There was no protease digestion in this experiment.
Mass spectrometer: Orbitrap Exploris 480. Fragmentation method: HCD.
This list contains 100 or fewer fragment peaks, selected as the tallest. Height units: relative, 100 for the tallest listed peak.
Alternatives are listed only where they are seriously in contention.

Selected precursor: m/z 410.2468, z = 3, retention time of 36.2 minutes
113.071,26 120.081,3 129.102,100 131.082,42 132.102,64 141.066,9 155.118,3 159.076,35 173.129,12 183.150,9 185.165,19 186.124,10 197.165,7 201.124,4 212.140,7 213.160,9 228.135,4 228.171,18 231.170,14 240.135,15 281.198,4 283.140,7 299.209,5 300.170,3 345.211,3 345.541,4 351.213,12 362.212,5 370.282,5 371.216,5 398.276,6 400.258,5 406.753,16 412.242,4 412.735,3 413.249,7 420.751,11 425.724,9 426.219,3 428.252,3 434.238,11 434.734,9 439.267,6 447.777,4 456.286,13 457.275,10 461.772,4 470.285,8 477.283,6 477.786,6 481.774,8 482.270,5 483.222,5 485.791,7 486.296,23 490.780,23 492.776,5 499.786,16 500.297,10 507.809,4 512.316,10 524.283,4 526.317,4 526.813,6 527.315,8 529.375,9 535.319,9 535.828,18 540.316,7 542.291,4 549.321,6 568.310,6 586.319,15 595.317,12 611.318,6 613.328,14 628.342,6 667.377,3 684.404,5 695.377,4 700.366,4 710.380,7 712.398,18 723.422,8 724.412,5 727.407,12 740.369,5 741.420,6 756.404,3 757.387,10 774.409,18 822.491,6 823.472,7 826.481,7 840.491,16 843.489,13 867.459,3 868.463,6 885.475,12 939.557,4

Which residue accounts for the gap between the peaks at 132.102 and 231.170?
A gap of 99.068 fits valine (V), residue mass 99.068.

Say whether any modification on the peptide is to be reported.
No, nothing to report.

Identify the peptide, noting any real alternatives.
GTVKAENGKLVI
Est. probability: 0.99

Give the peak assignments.
131.08: a2, 132.10: y1, 141.07: b2-H2O, 159.08: b2, 173.13: internal TV-CO, 186.12: internal GK, 201.12: internal TV, 213.16: y2-H2O, 228.17: internal VK, 231.17: y2, 240.14: b3-H2O, 299.21: internal VKA, 398.28: internal GKLV, 400.26: internal TVKA, 413.25: y8-H2O++, 428.25: internal VKAE, 434.24: b9-H2O++, 434.73: b9-NH3++, 439.27: b5-H2O, 457.28: b5, 477.28: y9-H2O++, 477.79: y9-NH3++, 486.30: y9++, 490.78: b10-H2O++, 499.79: b10++, 527.32: y10-NH3++, 529.38: y5, 535.83: y10++, 540.32: b11-H2O++, 549.32: b11++, 568.31: b6-H2O, 586.32: b6, 700.37: b7, 740.37: b8-NH3, 757.39: b8, 826.48: y8-NH3, 843.49: y8, 867.46: b9-H2O, 868.46: b9-NH3, 885.48: b9

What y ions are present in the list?
y1, y2, y5, y8, y9 and y10.

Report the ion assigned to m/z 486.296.
m/z 486.296 = y9++; the last 9 residues (KAENGKLVI), charge 2+.

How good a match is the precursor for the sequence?
Theory gives m/z 410.2468; the error is then -0.1 ppm.

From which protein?
Glyceraldehyde-3-phosphate dehydrogenase (GAPDH, P04406, Homo sapiens), residues 58 to 69.